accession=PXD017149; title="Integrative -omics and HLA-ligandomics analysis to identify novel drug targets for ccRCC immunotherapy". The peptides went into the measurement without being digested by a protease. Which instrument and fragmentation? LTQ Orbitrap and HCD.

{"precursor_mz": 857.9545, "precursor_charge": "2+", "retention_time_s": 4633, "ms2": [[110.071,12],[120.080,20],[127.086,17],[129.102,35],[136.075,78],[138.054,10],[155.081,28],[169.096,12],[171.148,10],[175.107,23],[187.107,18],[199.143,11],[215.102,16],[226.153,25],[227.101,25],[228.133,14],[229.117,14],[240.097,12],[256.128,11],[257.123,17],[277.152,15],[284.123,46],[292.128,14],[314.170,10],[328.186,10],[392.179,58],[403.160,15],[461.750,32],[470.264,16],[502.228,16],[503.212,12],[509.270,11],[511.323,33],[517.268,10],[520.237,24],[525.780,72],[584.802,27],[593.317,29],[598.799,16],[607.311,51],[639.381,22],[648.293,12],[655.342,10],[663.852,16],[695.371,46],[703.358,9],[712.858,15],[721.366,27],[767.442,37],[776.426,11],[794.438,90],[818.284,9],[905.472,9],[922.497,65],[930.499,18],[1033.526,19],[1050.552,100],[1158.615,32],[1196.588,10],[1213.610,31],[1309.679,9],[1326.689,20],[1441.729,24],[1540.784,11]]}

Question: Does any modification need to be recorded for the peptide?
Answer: The answer is no.

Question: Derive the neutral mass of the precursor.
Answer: That works out to 1713.894 Da: (m/z − 1.00728) × 2.

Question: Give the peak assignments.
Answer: {"a2": 127.086, "immonium Y": 136.075, "b2": 155.081, "int. SV-H2O": 169.096, "int. VV-CO": 171.148, "y2": 175.107, "int. SV": 187.107, "int. VV": 199.143, "int. DV": 215.102, "int. PK": 226.153, "int. PE": 227.101, "int. VQ": 228.133, "int. LD": 229.117, "a3": 256.128, "int. QQ": 257.123, "int. YL": 277.152, "b3": 284.123, "int. QY": 292.128, "int. DVV": 314.170, "int. LDV": 328.186, "int. YLD": 392.179, "b9++": 461.750, "b5": 509.270, "int. PKSVV": 511.323, "b10-NH3++": 517.268, "int. QYLD": 520.237, "b10++": 525.780, "b11-NH3++": 598.799, "b11++": 607.311, "int. PKSVVQ": 639.381, "b12-NH3++": 655.342, "b12++": 663.852, "b7": 695.371, "b13-NH3++": 712.858, "b13++": 721.366, "b8-H2O": 776.426, "b8": 794.438, "b9-NH3": 905.472, "b9": 922.497, "b10-NH3": 1033.526, "b10": 1050.552, "b11-NH3": 1196.588, "b11": 1213.610, "b12-NH3": 1309.679, "b12": 1326.689, "b13": 1441.729, "b14": 1540.784}

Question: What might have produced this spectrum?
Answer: GPEPKSVVQQYLDVVG (confidence 99%)